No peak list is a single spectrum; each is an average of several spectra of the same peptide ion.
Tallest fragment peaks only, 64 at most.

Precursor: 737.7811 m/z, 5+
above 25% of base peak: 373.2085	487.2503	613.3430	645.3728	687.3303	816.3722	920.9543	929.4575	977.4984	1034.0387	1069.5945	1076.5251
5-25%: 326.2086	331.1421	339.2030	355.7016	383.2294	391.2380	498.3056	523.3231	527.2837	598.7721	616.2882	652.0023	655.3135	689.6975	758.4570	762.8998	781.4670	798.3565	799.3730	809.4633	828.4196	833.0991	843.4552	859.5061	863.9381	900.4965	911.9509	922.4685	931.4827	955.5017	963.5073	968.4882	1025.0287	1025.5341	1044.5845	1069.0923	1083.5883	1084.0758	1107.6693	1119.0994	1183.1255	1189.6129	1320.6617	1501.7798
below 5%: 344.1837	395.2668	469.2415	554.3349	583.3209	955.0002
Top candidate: ERVIFLTGQVEDHMANLIVAQMLFLEAENPEK - 99%
Molecular formula: C164H262N42O50S2
Calculated monoisotopic mass: 3683.8691 Da
Bond coverage: 22 of 31
From protein: ATP-dependent Clp protease proteolytic subunit (clpP, P0A6G7)
Protein positions: 40-71
Taxon: Escherichia coli
Order not shown by the fragments: E1-I4, G8-Q9, V10-H13, P30-K32
Interpreted peaks: y3+ at 373.2085; y4+ at 487.2503; y5+ at 616.2882; y6+ at 687.3303; y7+ at 816.3722; y8+ at 929.4575; y9+ at 1076.5251; y10+ at 1189.6129; y11+ at 1320.6617; b4+ at 498.3056; b5+ at 645.3728; b6+ at 758.4570; b7+ at 859.5061; b9+ at 1044.5845; b13++ at 762.8998; b14++ at 828.4196; b15++ at 863.9381; b16++ at 920.9543; b17++ at 977.4984; b17+++ at 652.0023; b18++ at 1034.0387; b18+++ at 689.6975; b19++ at 1083.5883; b20++ at 1119.0994; b21++ at 1183.1255; y4-H2O+ at 469.2415; y7-H2O+ at 798.3565; b16-H2O++ at 911.9509; b17-H2O++ at 968.4882; b18-H2O++ at 1025.0287; b18-NH3++ at 1025.5341; int AQM at 331.1421; y7-H2O+ isotope at 799.3730; b19++ isotope at 1084.0758

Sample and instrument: Sample: Escherichia coli. Frag. method: HCD.